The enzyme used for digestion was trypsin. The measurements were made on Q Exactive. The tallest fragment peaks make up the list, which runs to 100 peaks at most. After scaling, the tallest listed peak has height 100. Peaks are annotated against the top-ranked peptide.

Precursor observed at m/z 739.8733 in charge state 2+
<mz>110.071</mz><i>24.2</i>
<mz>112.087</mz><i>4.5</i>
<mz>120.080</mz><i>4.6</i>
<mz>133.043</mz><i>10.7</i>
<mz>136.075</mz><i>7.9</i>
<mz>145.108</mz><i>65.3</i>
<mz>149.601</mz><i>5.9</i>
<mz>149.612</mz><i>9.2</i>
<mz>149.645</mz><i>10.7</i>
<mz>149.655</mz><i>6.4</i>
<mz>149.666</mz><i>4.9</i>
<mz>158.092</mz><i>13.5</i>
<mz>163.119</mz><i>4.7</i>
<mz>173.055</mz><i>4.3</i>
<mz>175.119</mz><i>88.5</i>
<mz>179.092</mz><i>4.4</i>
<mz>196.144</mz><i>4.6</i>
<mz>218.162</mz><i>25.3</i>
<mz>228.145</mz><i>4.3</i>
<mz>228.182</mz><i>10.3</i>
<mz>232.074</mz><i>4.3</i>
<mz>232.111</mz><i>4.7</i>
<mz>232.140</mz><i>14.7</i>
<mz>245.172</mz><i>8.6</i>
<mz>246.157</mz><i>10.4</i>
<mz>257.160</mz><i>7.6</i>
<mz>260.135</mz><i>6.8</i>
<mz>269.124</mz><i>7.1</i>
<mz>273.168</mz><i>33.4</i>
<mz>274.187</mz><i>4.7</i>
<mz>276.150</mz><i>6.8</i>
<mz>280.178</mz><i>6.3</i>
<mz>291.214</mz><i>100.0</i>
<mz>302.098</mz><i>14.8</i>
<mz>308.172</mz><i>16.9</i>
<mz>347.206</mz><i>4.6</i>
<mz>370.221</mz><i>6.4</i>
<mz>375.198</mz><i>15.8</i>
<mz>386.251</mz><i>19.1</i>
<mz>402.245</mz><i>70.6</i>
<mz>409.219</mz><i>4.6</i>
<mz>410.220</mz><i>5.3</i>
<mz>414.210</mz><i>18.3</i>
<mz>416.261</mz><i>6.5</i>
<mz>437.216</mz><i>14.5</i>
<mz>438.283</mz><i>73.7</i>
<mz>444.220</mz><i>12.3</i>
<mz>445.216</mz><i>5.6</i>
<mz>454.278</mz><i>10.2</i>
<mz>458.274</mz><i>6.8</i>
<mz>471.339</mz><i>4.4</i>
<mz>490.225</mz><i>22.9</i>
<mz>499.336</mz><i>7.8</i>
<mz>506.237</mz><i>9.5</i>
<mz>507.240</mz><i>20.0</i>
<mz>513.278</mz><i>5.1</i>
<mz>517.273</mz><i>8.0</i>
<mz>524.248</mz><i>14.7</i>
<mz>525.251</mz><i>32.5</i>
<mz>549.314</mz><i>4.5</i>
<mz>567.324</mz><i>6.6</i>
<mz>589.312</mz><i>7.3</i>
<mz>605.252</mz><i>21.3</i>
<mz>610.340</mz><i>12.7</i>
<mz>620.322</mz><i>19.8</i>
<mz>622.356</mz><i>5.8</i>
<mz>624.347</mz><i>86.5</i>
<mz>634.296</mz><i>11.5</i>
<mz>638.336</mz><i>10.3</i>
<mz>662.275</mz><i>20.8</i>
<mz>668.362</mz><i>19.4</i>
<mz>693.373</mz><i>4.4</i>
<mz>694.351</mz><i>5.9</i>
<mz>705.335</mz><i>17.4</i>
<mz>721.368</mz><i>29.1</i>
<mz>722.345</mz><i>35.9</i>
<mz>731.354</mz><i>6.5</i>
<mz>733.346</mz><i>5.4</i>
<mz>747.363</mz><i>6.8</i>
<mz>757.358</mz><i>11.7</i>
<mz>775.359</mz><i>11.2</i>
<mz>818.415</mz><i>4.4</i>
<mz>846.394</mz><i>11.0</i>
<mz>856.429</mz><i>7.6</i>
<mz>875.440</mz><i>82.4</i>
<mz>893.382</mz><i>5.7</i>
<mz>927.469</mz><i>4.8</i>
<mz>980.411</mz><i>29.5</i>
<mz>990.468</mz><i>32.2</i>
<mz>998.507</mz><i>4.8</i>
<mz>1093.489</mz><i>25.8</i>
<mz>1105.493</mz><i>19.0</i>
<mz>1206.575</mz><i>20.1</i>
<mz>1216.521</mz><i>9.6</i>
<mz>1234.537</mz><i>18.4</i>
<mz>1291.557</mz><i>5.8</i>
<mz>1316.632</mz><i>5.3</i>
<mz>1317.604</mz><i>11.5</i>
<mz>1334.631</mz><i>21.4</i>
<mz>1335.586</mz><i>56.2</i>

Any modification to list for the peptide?
The answer is yes: an iTRAQ 4-plex tag on the N-terminus and carbamidomethylation on C5.

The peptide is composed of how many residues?
Peptide length = 12 residues.

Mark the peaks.
175.119 [y1 +R], 274.187 [y2 +V], 402.245 [y4 +GA], 517.273 [y5 +D], 733.346 [y7 +SE], 893.382 [y8 +C[Carbamidomethyl]], 980.411 [y9 +S], 1093.489 [y10 +I], 1206.575 [y11 +L], 273.168 [b1 +[iTRAQ4plex]-Q], 386.251 [b2 +L], 499.336 [b3 +I], 158.092 [y1-NH3], 257.160 [y2-NH3], 245.172 [a1], 471.339 [a3], 731.354 [p-NH3++], 302.098 [internal-EDG], 112.087 [Imm-R-NH3], 133.043 [Imm-C(cam)], 145.108 [tag ion]

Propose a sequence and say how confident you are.
- [iTRAQ4plex]-QLISC[Carbamidomethyl]SEDGAVR [99%]